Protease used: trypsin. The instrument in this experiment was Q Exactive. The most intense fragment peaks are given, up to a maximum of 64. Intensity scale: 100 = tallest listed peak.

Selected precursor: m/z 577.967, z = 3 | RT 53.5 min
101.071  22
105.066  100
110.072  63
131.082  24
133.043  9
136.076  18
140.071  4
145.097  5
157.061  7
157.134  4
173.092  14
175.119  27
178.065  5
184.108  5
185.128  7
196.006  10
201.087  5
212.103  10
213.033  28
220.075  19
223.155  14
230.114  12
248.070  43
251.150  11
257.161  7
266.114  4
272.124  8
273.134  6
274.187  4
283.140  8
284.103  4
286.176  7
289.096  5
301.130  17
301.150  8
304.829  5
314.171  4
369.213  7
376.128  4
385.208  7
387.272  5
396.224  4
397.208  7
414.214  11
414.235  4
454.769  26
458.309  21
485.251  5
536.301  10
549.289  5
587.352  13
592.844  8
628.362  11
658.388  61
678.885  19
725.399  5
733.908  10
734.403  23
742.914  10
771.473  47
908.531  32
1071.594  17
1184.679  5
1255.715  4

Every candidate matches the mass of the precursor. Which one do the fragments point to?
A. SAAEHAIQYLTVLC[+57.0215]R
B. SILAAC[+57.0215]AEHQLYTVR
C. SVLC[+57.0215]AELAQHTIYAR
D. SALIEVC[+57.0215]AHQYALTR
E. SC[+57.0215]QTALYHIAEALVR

Candidate E. Compare the matched b and y ions: 2 for A, 2 for B, 1 for C, 1 for D and 19 for E.

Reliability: secure
Interpreted peaks:
m/z 101.071: immonium Q
m/z 110.072: immonium H
m/z 133.043: immonium C(cam)
m/z 136.076: immonium Y
m/z 145.097: internal TA-CO
m/z 157.134: internal AL-CO
m/z 173.092: internal TA
m/z 175.119: y1
m/z 185.128: internal AL
m/z 201.087: internal AE
m/z 212.103: internal QT-H2O
m/z 220.075: a2
m/z 223.155: internal HI-CO
m/z 230.114: internal QT
m/z 248.070: b2
m/z 251.150: internal HI
m/z 257.161: y2-NH3
m/z 272.124: internal AEA
m/z 273.134: internal YH-CO
m/z 274.187: y2
m/z 283.140: internal QTA-H2O
m/z 286.176: internal TAL
m/z 289.096: internal C[+57.0215]Q
m/z 301.130: internal YH
m/z 301.150: internal QTA
m/z 314.171: internal IAE
m/z 376.128: b3
m/z 385.208: internal IAEA
m/z 387.272: y3
m/z 414.214: internal LYH
m/z 414.235: internal QTAL
m/z 454.769: y8^2
m/z 458.309: y4
m/z 485.251: internal ALYH
m/z 536.301: y9^2
m/z 587.352: y5
m/z 592.844: y10^2
m/z 628.362: y11^2
m/z 658.388: y6
m/z 678.885: y12^2
m/z 733.908: y13-H2O^2
m/z 734.403: y13-NH3^2
m/z 742.914: y13^2
m/z 771.473: y7
m/z 908.531: y8
m/z 1071.594: y9
m/z 1184.679: y10
m/z 1255.715: y11